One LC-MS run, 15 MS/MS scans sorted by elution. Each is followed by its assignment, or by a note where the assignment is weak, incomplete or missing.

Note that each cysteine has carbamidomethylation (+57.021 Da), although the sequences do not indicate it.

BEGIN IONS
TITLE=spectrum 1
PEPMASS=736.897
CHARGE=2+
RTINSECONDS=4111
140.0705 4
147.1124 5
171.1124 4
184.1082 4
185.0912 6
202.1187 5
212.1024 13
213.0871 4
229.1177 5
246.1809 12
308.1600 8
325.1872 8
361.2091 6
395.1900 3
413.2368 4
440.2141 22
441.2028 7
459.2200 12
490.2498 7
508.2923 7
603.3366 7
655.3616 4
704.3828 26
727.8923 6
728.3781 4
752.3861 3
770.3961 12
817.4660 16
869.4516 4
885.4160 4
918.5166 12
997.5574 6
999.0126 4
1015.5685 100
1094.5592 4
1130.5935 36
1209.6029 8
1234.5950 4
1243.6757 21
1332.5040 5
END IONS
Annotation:
| m/z | ion |
|---|---|
| 147.11 | y1 |
| 202.12 | a2 |
| 212.10 | b2-18 |
| 213.09 | b2-17 |
| 229.12 | int ID |
| 246.18 | y2 |
| 325.19 | b3-18 |
| 361.21 | y3 |
| 413.24 | int PTLT |
| 440.21 | b4-18 |
| 441.20 | b4-17 |
| 490.25 | y4 |
| 508.29 | y9(2+) |
| 603.34 | y5 |
| 655.36 | int PTLTLE |
| 704.38 | y6 |
| 727.89 | parent-18(2+) |
| 728.38 | parent-17(2+) |
| 752.39 | b7-17 |
| 817.47 | y7 |
| 918.52 | y8 |
| 997.56 | y9-18 |
| 1015.57 | y9 |
| 1094.56 | b10-18 |
| 1130.59 | y10 |
| 1209.60 | b11-18 |
| 1243.68 | y11 |
Ranking: {"QTIDPTLTLEDVK": 0.99}
Formula: C64H109N15O24; Theoretical neutral mass: 1471.7770 Da; Backbone bonds with an ion: 11 of 12; Neutral mass: 1471.779 Da

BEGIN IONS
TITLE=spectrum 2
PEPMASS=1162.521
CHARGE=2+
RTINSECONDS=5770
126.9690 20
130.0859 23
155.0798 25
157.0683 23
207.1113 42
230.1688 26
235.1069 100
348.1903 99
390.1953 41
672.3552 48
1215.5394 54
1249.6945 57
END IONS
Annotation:
| m/z | ion |
|---|---|
| 130.09 | y1-17 |
| 207.11 | a2 |
| 235.11 | b2 |
| 348.19 | b3 |
| 390.20 | y4 |
| 1215.54 | y11 |
Ranking: {"AYLIDLDGTM(ox)YM(ox)GTDEIDGAK": 0.60, "none of these": 0.40}
Neutral mass: 2323.027 Da

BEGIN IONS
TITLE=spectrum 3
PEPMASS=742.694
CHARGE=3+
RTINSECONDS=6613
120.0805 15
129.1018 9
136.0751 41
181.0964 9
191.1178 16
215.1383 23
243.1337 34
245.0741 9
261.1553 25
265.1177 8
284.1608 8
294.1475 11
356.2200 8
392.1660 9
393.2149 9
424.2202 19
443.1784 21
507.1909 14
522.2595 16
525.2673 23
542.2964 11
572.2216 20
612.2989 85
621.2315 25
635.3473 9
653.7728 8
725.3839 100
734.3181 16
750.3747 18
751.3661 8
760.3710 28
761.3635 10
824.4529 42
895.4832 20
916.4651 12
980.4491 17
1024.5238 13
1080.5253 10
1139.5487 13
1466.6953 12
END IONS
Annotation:
| m/z | ion |
|---|---|
| 129.10 | y1-18 |
| 136.08 | Imm-Y |
| 215.14 | a2 |
| 243.13 | b2 |
| 261.16 | y2 |
| 265.12 | int TY |
| 356.22 | b3 |
| 424.22 | y3 |
| 443.18 | int PTED |
| 525.27 | y4 |
| 542.30 | b4 |
| 572.22 | int PTEDE |
| 612.30 | y5 |
| 725.38 | y6 |
| 760.37 | b6 |
| 824.45 | y7 |
| 895.48 | y8 |
| 1024.52 | y9 |
| 1139.55 | y10 |
| 1466.70 | y13 |
Ranking: {"LELWAM(ox)PTEDEAVISTYNK": 0.99}
Formula: C99H152N22O34S; Theoretical neutral mass: 2225.0562 Da; Backbone bonds with an ion: 13 of 18; Neutral mass: 2225.060 Da
Likely interfering peptide: AFPM(ox)FDNIEYTEDIEVM(ox)K (3+), giving y2 294.15, y3 393.21, y4 522.26, y5 635.35, y6 750.37

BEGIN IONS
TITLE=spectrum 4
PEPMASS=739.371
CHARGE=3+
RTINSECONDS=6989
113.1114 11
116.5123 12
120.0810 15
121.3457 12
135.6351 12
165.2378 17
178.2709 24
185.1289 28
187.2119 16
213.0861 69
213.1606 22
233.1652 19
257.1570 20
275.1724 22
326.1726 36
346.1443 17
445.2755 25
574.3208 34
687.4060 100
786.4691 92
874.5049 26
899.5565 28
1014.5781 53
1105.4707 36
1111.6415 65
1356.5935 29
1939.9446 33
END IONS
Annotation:
| m/z | ion |
|---|---|
| 185.13 | b2 |
| 213.09 | int PD |
| 213.16 | int IV |
| 275.17 | y2 |
| 326.17 | int PDI |
| 445.28 | y4 |
| 574.32 | y5 |
| 687.41 | y6 |
| 786.47 | y7 |
| 899.56 | y8 |
| 1014.58 | y9 |
| 1105.47 | b11 |
| 1111.64 | y10 |
Ranking: {"LAIDM(ox)MGGDNAPDIVLEAVQK": 0.45, "LAIDMM(ox)GGDNAPDIVLEAVQK": 0.45}
Too few site-determining ions to place the modification firmly.
Neutral mass: 2215.091 Da

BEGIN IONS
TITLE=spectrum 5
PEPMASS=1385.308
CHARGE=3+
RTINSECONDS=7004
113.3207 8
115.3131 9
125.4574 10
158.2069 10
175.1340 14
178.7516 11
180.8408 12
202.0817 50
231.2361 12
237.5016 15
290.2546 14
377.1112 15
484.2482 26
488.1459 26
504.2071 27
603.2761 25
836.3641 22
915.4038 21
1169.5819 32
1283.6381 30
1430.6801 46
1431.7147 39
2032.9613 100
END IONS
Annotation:
| m/z | ion |
|---|---|
| 202.08 | b2 |
| 377.11 | int CDT |
| 484.25 | y4 |
| 504.21 | int PYNE |
| 603.28 | int PYNEV |
| 915.40 | b8-18 |
| 1169.58 | y10 |
| 1283.64 | y11 |
| 1430.68 | y12 |
| 2032.96 | y17 |
Ranking: {"SNIECDTLILDNESTSDTIPYNEVFNDQISLEHEAK": 0.60, "none of these": 0.40}
Neutral mass: 4152.902 Da

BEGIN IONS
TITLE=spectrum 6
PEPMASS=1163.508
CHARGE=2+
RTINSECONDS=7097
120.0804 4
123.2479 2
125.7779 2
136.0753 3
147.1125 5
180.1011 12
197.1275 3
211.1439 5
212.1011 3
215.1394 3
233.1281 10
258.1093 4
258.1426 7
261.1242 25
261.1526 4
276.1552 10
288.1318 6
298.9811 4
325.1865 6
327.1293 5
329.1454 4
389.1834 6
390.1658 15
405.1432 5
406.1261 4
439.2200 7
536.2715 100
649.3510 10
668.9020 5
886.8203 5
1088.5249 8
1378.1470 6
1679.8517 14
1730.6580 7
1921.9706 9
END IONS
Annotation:
| m/z | ion |
|---|---|
| 120.08 | Imm-F |
| 136.08 | Imm-Y |
| 147.11 | y1 |
| 197.13 | b2-64 |
| 211.14 | int IP |
| 233.13 | a2 |
| 258.11 | int QE |
| 258.14 | y2-18 |
| 261.12 | b2 |
| 276.16 | y2 |
| 325.19 | b3-64 |
| 389.18 | b3 |
| 390.17 | int PYE |
| 405.14 | int M(ox)QE |
| 439.22 | y3 |
| 536.27 | y4 |
| 649.35 | y5 |
| 1088.52 | y8 |
Ranking: {"IM(ox)QESCNMLDYFEIPYEK": 0.90}
Formula: C102H152N22O34S3; Theoretical neutral mass: 2325.0003 Da; Backbone bonds with an ion: 8 of 17; Neutral mass: 2325.001 Da

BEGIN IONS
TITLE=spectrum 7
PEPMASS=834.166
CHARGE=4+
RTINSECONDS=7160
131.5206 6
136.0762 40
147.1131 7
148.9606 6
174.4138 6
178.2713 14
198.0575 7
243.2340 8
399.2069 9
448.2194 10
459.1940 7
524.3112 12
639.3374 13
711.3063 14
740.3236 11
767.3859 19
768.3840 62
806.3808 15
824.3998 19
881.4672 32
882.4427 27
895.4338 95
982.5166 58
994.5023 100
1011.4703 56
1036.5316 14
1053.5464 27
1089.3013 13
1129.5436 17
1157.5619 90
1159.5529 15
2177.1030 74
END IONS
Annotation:
| m/z | ion |
|---|---|
| 136.08 | Imm-Y |
| 147.11 | y1 |
| 448.22 | b10(2+) |
| 524.31 | y4 |
| 639.34 | y5 |
| 711.31 | b8 |
| 768.38 | y6 |
| 806.38 | b9-18 |
| 824.40 | b9 |
| 881.47 | y7 |
| 895.43 | b10 |
| 982.52 | y8 |
| 994.50 | b11 |
| 1036.53 | y9-17 |
| 1053.55 | y9 |
| 1157.56 | b12 |
| 2177.10 | y19 |
Ranking: {"AGVHSGDSIAVYPPQTLTEDELATLEDYTIK": 0.45, "AGVHSGDSIAVYPPQTLTEDEIATLEDYTIK": 0.45}
The sequence fits with Ile and with Leu.
Neutral mass: 3332.635 Da

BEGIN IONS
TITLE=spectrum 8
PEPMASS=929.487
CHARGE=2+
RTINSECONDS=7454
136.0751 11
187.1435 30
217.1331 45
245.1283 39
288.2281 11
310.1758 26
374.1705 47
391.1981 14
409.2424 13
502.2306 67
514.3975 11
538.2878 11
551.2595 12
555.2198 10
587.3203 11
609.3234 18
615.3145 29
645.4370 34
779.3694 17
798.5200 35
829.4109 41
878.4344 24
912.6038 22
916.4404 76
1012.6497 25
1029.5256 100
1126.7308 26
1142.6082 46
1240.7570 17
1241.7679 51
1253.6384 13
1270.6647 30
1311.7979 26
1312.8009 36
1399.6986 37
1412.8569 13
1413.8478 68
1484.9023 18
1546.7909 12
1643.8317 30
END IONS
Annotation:
| m/z | ion |
|---|---|
| 136.08 | Imm-Y |
| 187.14 | a2 |
| 217.13 | int PF-28 |
| 245.13 | int PF |
| 310.18 | y2 |
| 374.17 | int PFE |
| 409.24 | y3 |
| 502.23 | int PFEQ |
| 538.29 | y4 |
| 609.32 | y5 |
| 615.31 | int PFEQI |
| 829.41 | y7 |
| 916.44 | y8 |
| 1029.53 | y9 |
| 1142.61 | y10 |
| 1253.64 | y11-17 |
| 1270.66 | y11 |
| 1399.70 | y12 |
| 1546.79 | y13 |
| 1643.83 | y14 |
Ranking: {"TLPFEQILSGYAEVYK": 0.99}
Formula: C88H132N18O26; Theoretical neutral mass: 1856.9560 Da; Backbone bonds with an ion: 12 of 15; Neutral mass: 1856.959 Da
Likely interfering peptide: ASTNATADLTIGLVLAVAR (2+), giving y8 798.52, y10 1012.65, y12 1240.76, y13 1311.80

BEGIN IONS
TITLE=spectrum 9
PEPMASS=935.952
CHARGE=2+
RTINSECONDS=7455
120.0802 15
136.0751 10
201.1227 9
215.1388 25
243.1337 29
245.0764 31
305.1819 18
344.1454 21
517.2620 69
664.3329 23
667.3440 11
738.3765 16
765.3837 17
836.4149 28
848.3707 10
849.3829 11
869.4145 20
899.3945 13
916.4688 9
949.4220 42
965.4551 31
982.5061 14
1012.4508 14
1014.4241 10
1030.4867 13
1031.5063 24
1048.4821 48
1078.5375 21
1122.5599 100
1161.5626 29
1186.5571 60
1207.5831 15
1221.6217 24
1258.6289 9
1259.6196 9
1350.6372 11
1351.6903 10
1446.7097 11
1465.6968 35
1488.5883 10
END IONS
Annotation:
| m/z | ion |
|---|---|
| 136.08 | Imm-Y |
| 215.14 | a2 |
| 243.13 | b2 |
| 667.34 | y5 |
| 738.38 | y6 |
| 869.41 | y7 |
| 982.51 | y8 |
| 1122.56 | y10-64 |
| 1186.56 | y10 |
| 1221.62 | y11-64 |
| 1465.70 | y13-64 |
Ranking: {"ELVDEVGM(ox)LMAYEVTR": 0.90}
Formula: C80H131N19O28S2; Theoretical neutral mass: 1869.8852 Da; Backbone bonds with an ion: 6 of 15; Neutral mass: 1869.889 Da
Likely interfering peptide: EDVM(ox)DGVEHMITDIEIEATFPDGTK (3+), giving b2 245.08, y3 305.18, b3 344.15, y5 517.26, y6 664.33, y8 836.41, y9 965.46, y10 1078.54, y11 1207.58, b13 1488.59

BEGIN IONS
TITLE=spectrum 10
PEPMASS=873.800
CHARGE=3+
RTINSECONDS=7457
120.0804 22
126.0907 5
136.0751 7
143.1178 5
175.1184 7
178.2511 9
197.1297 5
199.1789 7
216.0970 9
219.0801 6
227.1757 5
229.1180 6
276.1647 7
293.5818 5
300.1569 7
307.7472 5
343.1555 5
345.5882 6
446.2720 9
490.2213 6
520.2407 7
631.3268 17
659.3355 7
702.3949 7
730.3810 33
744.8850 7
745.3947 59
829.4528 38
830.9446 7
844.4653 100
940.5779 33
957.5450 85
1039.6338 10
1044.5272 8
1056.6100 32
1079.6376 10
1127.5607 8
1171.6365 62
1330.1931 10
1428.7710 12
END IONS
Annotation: nothing assigned
Ranking: not identified
Neutral mass: 2618.378 Da

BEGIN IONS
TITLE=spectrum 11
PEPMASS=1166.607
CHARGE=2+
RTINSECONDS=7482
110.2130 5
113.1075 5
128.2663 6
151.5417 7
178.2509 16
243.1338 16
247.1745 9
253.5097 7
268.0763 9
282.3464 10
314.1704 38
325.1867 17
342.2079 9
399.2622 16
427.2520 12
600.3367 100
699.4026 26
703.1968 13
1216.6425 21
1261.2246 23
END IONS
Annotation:
| m/z | ion |
|---|---|
| 243.13 | b2 |
| 314.17 | b3 |
| 325.19 | int PGVA |
| 399.26 | a4 |
| 427.25 | b4 |
| 600.34 | y6 |
| 699.40 | y7 |
| 1216.64 | y12 |
Ranking: {"LEAIIDGEFQFDAAIVPGVAEK": 0.90}
Formula: C107H166N24O34; Theoretical neutral mass: 2331.1998 Da; Backbone bonds with an ion: 6 of 21; Neutral mass: 2331.199 Da

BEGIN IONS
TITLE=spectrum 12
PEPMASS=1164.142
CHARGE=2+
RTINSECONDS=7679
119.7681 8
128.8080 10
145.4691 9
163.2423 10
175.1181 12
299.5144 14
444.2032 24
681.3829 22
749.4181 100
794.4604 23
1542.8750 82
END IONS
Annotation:
| m/z | ion |
|---|---|
| 444.20 | b4 |
| 681.38 | int PVEIEL |
| 749.42 | y7 |
| 1542.88 | y14 |
Ranking: {"LSQDEIVPVEIELLPSGTLFK": 0.60, "none of these": 0.40}
Neutral mass: 2326.269 Da

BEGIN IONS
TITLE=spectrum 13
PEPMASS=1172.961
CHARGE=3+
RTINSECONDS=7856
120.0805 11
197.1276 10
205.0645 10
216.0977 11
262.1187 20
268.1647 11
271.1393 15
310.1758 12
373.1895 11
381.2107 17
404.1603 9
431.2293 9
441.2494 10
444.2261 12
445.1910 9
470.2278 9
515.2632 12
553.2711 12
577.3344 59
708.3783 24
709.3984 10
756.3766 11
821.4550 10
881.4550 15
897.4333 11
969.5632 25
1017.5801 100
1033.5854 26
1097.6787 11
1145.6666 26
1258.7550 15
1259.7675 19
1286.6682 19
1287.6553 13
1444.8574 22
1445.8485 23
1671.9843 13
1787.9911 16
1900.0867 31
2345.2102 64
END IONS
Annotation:
| m/z | ion |
|---|---|
| 197.13 | int PV |
| 216.10 | int QS |
| 268.16 | int PVA |
| 271.14 | int AQA |
| 310.18 | y2 |
| 381.21 | y3 |
| 404.16 | b4 |
| 431.23 | int PVAY |
| 441.25 | int PVIM |
| 577.33 | y5 |
| 708.38 | y6 |
| 821.46 | y7 |
| 1017.58 | y9 |
| 1145.67 | y10 |
| 1258.76 | y11 |
| 1259.77 | y11 iso1 |
| 1444.86 | y13 |
| 1445.85 | y13 iso1 |
| 1671.98 | y15 |
| 1900.09 | y17 |
Ranking: {"GMQSSALAQAVM(ox)AAAVNIDNLSVIKPVIMPVAYK": 0.60, "GM(ox)QSSALAQAVMAAAVNIDNLSVIKPVIMPVAYK": 0.25}
Too few site-determining ions to place the modification firmly.
Neutral mass: 3515.861 Da

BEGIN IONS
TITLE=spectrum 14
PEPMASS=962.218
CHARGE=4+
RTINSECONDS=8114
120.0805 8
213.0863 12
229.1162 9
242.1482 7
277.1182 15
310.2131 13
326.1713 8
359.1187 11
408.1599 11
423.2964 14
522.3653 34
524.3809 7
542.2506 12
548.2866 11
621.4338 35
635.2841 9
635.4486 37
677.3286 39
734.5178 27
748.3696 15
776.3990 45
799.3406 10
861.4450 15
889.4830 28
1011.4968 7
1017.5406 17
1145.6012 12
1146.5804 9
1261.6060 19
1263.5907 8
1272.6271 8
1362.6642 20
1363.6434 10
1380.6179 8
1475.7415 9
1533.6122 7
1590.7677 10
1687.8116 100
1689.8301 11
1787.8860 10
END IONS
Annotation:
| m/z | ion |
|---|---|
| 120.08 | Imm-F |
| 213.09 | int PD |
| 229.12 | int LD |
| 242.15 | int QI |
| 277.12 | b2 |
| 310.21 | int LVP |
| 326.17 | int PDL |
| 359.12 | int DEN |
| 408.16 | b3 |
| 548.29 | y4 |
| 635.28 | b5 |
| 677.33 | y5 |
| 748.37 | b6 |
| 776.40 | y6 |
| 861.45 | b7 |
| 889.48 | y7 |
| 1017.54 | y8 |
| 1146.58 | y9 |
| 1261.61 | y10 |
| 1362.66 | y11 |
| 1475.74 | y12 |
| 1590.77 | y13 |
| 1687.81 | y14 |
Ranking: {"FEMVQILDENGNVVNEDLVPDLTDEQLVELMER": 0.99}
Formula: C165H265N41O60S2; Theoretical neutral mass: 3844.8387 Da; Backbone bonds with an ion: 16 of 32; Neutral mass: 3844.843 Da

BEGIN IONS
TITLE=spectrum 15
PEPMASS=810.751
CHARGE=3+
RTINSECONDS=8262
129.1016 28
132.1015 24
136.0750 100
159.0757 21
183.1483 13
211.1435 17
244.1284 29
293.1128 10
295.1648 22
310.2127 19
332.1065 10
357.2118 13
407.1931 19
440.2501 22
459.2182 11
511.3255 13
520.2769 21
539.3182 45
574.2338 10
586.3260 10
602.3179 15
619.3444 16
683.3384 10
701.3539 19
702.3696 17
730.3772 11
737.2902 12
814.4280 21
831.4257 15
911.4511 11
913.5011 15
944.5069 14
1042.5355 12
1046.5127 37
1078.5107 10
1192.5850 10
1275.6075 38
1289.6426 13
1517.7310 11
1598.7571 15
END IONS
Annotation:
| m/z | ion |
|---|---|
| 132.10 | y1 |
| 136.08 | Imm-Y |
| 159.08 | b2 |
| 183.15 | int PL-28 |
| 211.14 | int PL |
| 244.13 | int DK |
| 293.11 | int YE |
| 295.16 | y2 |
| 310.21 | int PLV |
| 332.11 | int TDD |
| 357.21 | int IDK |
| 407.19 | int DKY |
| 440.25 | b5 |
| 511.33 | a6 |
| 520.28 | int IDKY |
| 539.32 | b6 |
| 586.33 | y4 |
| 602.32 | int PLVYE |
| 683.34 | y5-18 |
| 701.35 | y5 |
| 814.43 | y6 |
| 831.43 | b8 |
| 913.50 | y7 |
| 944.51 | b9 |
| 1042.54 | y8 |
| 1275.61 | b12 |
| 1517.73 | b14 |
Ranking: {"TGAPLVYELTDDLEVIDKYYL": 0.99}
Formula: C113H172N22O37; Theoretical neutral mass: 2429.2254 Da; Backbone bonds with an ion: 13 of 20; Neutral mass: 2429.231 Da

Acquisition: Sampled organism(s): Staphylococcus aureus. The study asks how Staphylococcus aureus maintains population fitness in stationary phase after growth with excess glucose, proposing that acetate-induced protein damage triggers ClpXP-dependent cell death by degrading antioxidant capacity. Proteomes of a clpP mutant and wild type were compared in stationary phase, with three biological replicates per group. Digest: trypsin. Acquisition was done on Orbitrap Fusion Lumos.